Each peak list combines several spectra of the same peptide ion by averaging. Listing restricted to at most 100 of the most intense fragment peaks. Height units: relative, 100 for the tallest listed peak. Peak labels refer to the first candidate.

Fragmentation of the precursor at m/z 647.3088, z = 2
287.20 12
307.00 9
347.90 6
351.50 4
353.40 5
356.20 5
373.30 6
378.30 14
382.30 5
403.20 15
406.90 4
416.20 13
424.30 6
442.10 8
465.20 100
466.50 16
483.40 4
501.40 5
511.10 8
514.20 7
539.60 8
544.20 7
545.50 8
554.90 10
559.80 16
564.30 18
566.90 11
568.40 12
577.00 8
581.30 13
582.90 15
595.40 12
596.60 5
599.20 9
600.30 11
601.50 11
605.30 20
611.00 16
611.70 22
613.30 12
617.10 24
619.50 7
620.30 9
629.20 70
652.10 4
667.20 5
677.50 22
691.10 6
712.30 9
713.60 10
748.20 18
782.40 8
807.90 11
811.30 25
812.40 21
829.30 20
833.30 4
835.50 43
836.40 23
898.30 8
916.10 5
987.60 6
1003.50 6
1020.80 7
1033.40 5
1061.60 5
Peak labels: [(307.00, "y2"), (378.30, "y3"), (442.10, "b5-NH3"), (465.20, "y4"), (564.30, "y5"), (568.40, "y11++"), (599.20, "b7-H2O"), (600.30, "b7-NH3"), (617.10, "b7"), (677.50, "y6"), (712.30, "b8-H2O"), (748.20, "y7"), (811.30, "b9-H2O"), (829.30, "b9"), (835.50, "y8"), (836.40, "y8 M+1"), (898.30, "b10-H2O"), (987.60, "b11"), (1003.50, "y10-H2O")]
Sequence: SANGESALVSAC[+57.0215]K
Est. probability: 0.99
Modified residues: carbamidomethylation on C12
Formula: C51H88N16O21S
Monoisotopic mass: 1292.6031 Da
Share of listed intensity explained: 44%
Backbone bonds with an ion: 8 of 12
Protein's organism: Schizosaccharomyces pombe
Residues whose order the peaks leave open: S1-A2, N3-E5, C12-K13

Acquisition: The sample was sourced from Schizosaccharomyces pombe. Method used for fragmentation: CID. Fragment m/z values are accurate only to about 0.5.